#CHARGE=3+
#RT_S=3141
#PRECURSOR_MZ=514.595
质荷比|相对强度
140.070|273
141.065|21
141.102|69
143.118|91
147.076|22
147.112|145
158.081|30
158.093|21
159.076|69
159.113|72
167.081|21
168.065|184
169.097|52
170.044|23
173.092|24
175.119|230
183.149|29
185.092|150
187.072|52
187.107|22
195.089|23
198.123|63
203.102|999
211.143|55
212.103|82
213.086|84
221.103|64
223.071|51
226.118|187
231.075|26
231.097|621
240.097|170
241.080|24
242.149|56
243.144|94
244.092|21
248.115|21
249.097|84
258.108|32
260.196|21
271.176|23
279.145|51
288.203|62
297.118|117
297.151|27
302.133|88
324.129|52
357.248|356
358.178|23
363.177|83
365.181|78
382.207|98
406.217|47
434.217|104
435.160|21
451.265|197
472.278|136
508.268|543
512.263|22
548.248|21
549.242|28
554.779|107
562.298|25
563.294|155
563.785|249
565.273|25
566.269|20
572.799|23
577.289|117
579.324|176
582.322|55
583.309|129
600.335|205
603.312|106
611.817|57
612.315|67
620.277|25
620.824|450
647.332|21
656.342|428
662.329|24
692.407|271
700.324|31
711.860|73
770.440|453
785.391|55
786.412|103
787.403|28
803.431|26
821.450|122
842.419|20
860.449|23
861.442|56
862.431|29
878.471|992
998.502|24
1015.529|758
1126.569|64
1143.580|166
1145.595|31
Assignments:
- y1 +R, 175.119
- y2 +L, 288.203
- y3 +Y, 451.265
- y4 +Q, 579.324
- y5 +L, 692.407
- y6 +E, 821.450
- y7 +G, 878.471
- y8 +H, 1015.529
- y8(2+), 508.268
- y9 +Q, 1143.580
- y10(2+) +P, 620.824
- y11(2+) +A, 656.342
- b2 +TE, 231.097
- b3 +A, 302.133
- y1-NH3, 158.093
- y2-NH3, 271.176
- y4-NH3, 562.298
- y6-H2O, 803.431
- y7-NH3, 861.442
- y8-NH3, 998.502
- y9-NH3, 1126.569
- y9-H2O(2+), 563.294
- y9-NH3(2+), 563.785
- y10-H2O(2+), 611.817
- y10-NH3(2+), 612.315
- y11-H2O(2+), 647.332
- y12-H2O(2+), 711.860
- b2-H2O, 213.086
- a2, 203.102
- int. AP-CO, 141.102
- int. GE-CO, 159.076
- int. AP, 169.097
- int. GE, 187.072
- int. HG, 195.089
- int. PQ-CO, 198.123
- int. PQ, 226.118
- int. LQ, 242.149
- int. HGE, 324.129
- int. PQH, 363.177
- int. PQHGE, 549.242
- int. PQHGEL, 662.329
Candidates, best first: {"TEAPQHGELQYLR": 0.99}
Formula: C67H104N20O22
Share of listed intensity explained: 63%
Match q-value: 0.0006
Taxon: Rattus norvegicus
Observed mass: 1540.763 Da
Stretches of unproven order: T1-E2

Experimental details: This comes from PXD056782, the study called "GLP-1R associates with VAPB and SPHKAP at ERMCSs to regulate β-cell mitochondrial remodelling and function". Species: Rattus norvegicus. Digestion enzyme: trypsin. Note that the data were acquired on Q Exactive with HCD fragmentation.